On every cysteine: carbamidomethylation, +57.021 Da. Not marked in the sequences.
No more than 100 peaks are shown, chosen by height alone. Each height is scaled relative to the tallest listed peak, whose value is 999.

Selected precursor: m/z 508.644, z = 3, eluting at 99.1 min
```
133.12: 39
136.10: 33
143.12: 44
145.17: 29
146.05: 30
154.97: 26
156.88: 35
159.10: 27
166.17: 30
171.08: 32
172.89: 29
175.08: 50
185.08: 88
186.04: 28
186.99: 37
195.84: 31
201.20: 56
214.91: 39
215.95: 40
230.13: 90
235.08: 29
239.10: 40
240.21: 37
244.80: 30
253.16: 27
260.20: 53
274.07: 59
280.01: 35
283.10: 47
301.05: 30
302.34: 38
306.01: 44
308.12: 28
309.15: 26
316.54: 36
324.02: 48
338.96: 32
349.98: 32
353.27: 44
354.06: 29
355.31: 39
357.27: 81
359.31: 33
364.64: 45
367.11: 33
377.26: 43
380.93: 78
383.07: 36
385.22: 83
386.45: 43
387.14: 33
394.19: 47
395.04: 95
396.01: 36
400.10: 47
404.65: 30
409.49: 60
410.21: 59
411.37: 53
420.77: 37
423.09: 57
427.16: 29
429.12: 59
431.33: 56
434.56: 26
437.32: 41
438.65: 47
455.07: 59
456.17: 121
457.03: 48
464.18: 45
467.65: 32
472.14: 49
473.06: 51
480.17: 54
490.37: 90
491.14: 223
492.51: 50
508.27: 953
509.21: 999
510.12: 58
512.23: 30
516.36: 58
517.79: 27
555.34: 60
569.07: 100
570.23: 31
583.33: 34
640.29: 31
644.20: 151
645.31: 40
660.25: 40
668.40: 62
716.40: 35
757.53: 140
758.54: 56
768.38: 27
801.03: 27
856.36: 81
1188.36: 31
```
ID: IAAEALVVLQELVR - almost certain, 99%
Theoretical neutral mass: 1522.9083 Da | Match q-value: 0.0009 | Protein: Cullin-associated NEDD8-dissociated protein 2 (CAND2, O75155) | Position in protein: 537-550 | Protein's organism: Homo sapiens
Peak annotations: y5 644.20 | y6 757.53 | b5 456.17 | b6 or b11++ 569.07 | b2 185.08 | b4 385.22 | y7 856.36 | b7 668.40 | y2 274.07 | y4 516.36 | y6 isotope 758.54 | y1 175.08 | b5 isotope 457.03 | y5 isotope 645.31 | b4-H2O 367.11 | y3 387.14

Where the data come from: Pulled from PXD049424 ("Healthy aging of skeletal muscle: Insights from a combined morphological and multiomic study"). The sample material stems from Homo sapiens. Experimental condition: material: skeletal muscle biopsy; clinical group: healthy (no neuromuscular disorder); extract: whole tissue protein lysate, tryptic digest. The sample was digested using trypsin. MS2 spectra: HCD, acquired on Orbitrap Fusion Lumos. Low-resolution MS/MS; allow 0.5 m/z on fragment masses.